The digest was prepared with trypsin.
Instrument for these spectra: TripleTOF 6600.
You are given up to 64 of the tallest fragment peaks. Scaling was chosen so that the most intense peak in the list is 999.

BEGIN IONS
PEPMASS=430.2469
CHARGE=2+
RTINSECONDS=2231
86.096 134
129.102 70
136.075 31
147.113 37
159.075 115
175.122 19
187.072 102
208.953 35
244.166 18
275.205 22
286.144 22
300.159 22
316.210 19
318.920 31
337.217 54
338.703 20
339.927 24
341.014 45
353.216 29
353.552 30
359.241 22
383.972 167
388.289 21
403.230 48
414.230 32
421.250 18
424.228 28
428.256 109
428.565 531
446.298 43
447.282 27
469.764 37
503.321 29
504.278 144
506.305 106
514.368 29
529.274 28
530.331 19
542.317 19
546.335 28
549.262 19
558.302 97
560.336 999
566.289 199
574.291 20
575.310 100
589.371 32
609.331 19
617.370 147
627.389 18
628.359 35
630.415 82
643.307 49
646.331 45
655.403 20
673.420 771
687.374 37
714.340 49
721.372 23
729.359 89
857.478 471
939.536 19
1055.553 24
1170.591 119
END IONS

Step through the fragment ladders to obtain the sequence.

Converting the precursor at m/z 430.2469 (2+) to neutral mass gives 858.479 Da.

From the C-terminus, the y series, with water plus one proton (19.018) as its origin:
y1 147.113: +128.095 = K
y2 275.205: +128.092 = K
y3 388.289: +113.084 = L/I
y4 503.321: +115.032 = D
y5 560.336: +57.015 = G
y6 673.420: +113.084 = L/I
Subtract the last y ion from the whole peptide (MH+): 186.07 = possibly W, or A + D, or E + G

Beginning at a proton (1.007), read the b ions from the N-terminus:
b 187.072: +186.065 = possibly W, or A + D, or E + G
b 300.159: +113.087 = L/I

Together the steps give <186.065>LGDLKK, with each open stretch written as its mass. Mass does not tell L from I, so L stands for either.

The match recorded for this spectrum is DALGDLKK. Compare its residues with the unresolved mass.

186.065 Da is DA, whose residues add up to 186.064.
Whole peptide: calculated 858.481 Da, measured 858.479.

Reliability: firm
Peak identities:
y1 +K	147.113
y2 +K	275.205
y3 +L	388.289
y4 +D	503.321
y5 +G	560.336
y6 +L	673.420
y6++	337.217
b2 +DA	187.072
b3 +L	300.159
y1-H2O	129.102
y6-H2O	655.403
a2	159.075
precursor-H2O++	421.250
imm. L/I	86.096
Probable co-eluting peptide: NDKDGIAATVER (3+), giving y3 403.230, y4 504.278, b6 643.307, b7 714.340